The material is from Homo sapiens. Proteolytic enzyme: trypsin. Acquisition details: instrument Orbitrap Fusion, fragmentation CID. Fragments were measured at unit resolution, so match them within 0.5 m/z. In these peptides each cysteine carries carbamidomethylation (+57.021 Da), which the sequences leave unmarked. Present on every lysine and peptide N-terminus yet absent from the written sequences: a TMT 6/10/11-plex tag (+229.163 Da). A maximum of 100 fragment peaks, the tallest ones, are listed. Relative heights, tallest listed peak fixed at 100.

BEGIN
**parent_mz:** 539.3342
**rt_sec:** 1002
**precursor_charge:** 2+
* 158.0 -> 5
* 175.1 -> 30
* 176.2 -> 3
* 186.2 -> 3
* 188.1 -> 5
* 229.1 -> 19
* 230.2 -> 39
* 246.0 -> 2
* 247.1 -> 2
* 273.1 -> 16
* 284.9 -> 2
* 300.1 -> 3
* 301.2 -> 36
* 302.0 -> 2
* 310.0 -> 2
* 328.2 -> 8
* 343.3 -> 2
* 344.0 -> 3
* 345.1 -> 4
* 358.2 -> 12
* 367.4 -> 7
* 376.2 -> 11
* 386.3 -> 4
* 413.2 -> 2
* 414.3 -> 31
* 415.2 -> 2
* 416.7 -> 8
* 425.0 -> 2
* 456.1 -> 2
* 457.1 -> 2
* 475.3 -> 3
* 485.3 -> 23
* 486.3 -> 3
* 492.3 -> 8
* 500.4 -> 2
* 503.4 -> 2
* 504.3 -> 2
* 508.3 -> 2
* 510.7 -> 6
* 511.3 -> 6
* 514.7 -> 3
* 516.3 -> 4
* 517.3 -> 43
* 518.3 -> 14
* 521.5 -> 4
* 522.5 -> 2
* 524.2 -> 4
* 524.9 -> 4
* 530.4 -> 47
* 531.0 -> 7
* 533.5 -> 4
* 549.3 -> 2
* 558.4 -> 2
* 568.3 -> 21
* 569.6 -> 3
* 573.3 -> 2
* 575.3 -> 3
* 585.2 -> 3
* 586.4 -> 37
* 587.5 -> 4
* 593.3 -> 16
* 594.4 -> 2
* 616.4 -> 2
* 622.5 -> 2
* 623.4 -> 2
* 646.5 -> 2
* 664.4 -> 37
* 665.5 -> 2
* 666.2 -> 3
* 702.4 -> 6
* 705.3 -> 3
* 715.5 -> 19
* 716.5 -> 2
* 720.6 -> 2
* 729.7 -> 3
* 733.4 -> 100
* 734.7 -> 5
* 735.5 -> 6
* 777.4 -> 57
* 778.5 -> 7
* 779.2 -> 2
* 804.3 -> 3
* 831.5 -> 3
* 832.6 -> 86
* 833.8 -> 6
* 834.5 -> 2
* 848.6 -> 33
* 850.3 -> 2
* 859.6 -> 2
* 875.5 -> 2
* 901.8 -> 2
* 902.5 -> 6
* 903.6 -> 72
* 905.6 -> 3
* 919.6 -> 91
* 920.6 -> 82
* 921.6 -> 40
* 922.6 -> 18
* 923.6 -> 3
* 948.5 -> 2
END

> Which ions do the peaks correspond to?
175.1 y1
345.1 y3
492.3 y4
593.3 y5
664.4 y6
777.4 y7
301.2 b1
414.3 b2
485.3 b3
586.4 b4
733.4 b5
832.6 b6
903.6 b7
229.1 y2-NH3
328.2 y3-NH3
475.3 y4-NH3
575.3 y5-H2O
568.3 b4-H2O
715.5 b5-H2O
273.1 a1
386.3 a2
558.4 a4
875.5 a7
530.4 precursor-H2O++
415.2 b2 iso1
486.3 b3 iso1
587.5 b4 iso1
594.4 y5 iso1
665.5 y6 iso1
716.5 b5-H2O iso1
778.5 y7 iso1

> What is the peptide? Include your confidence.
ALATFVAR
Match confidence: 99%

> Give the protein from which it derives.
Acyl-coenzyme A thioesterase 11 (ACOT11, Q8WXI4), residues 145 to 152.

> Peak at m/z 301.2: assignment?
That peak, m/z 301.2, is b1: the first residue (A), charge 1+.

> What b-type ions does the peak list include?
b1, b2, b3, b4, b5, b6 and b7.